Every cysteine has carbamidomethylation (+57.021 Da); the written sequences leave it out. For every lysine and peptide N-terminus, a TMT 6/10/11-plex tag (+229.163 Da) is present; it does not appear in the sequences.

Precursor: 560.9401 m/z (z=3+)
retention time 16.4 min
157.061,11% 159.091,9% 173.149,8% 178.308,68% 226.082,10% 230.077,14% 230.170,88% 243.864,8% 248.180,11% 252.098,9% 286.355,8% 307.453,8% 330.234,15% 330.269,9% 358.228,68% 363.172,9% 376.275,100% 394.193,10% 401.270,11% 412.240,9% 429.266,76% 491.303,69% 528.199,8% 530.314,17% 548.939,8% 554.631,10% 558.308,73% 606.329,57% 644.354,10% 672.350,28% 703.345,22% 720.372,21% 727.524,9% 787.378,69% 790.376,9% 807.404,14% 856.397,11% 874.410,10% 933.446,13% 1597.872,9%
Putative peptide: QAENDSSNDDK, probability 0.99
PTMs: only the fixed ones | Chemical formula: C61[13C]8H111N17[15N]2O29 | Monoisotopic mass: 1679.8004 Da | Error: -1.2 ppm | Bonds covered: 10 of 10 | Residues whose order the peaks leave open: none
Fragment ions:
mz,ion
376.275,y1
230.170,whole tag
429.266,b2
558.308,b3
491.303,y2
787.378,b5
358.228,b1
606.329,y3
672.350,b4
703.345,y4-17
720.372,y4
530.314,a3
330.234,a1
807.404,y5
230.077,int(ND)
856.397,b6-18
401.270,a2
874.410,b6
644.354,a4
412.240,b2-17
790.376,y5-17

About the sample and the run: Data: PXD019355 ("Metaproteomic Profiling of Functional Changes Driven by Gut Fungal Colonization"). Sample from Mus musculus. Sample details: material: jejunal tissue. Enzymatic digestion was performed using trypsin. The mass spectrometer used was Orbitrap Fusion Lumos, with HCD as the fragmentation method.